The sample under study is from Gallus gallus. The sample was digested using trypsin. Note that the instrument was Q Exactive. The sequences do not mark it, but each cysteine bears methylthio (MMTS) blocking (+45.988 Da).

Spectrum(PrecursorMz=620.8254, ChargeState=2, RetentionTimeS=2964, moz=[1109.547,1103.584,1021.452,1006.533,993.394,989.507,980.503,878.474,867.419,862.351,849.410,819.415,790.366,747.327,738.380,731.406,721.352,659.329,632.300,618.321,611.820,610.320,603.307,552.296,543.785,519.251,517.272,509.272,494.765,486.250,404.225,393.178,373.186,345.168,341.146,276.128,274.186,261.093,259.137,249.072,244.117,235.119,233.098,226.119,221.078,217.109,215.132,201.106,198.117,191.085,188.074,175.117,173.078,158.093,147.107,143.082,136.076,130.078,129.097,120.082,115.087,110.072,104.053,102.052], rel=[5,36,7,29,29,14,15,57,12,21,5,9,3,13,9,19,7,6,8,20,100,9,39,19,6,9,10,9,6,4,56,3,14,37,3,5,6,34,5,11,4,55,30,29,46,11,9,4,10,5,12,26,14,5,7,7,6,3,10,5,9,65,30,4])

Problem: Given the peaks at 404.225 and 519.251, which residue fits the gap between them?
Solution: The peaks are 115.026 apart, matching aspartate (D) with residue mass 115.027.

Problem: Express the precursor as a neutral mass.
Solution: 1239.636 Da; that is (m/z − 1.00728) times 2.

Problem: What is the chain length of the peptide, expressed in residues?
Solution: It has 11 residues.

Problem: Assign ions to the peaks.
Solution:
  175.117 y1+
  404.225 y4+
  519.251 y5+
  618.321 y6+
  731.406 y7+
  878.474 y8+
  1006.533 y9+
  1103.584 y10+
  552.296 y10++
  235.119 b2+
  158.093 y1-NH3+
  259.137 y2-NH3+
  989.507 y9-NH3+
  494.765 y9-H2O++
  543.785 y10-NH3++
  217.109 b2-H2O+
  345.168 b3-H2O+
  819.415 b7-H2O+
  611.820 parent-H2O++
  226.119 internal PQ
  373.186 internal PQF
  110.072 immonium H
  120.082 immonium F

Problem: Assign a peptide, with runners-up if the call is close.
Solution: HPQFIVDGATR
Confidence: high
Further peaks fit a co-eluting peptide: MELEQTYQAK, 2+, precursor 620.80. Ions: b2+ 261.093, y4+ 509.272, y5+ 610.320, y6+ 738.380, y7+ 867.419, y8+ 980.503, y9+ 1109.547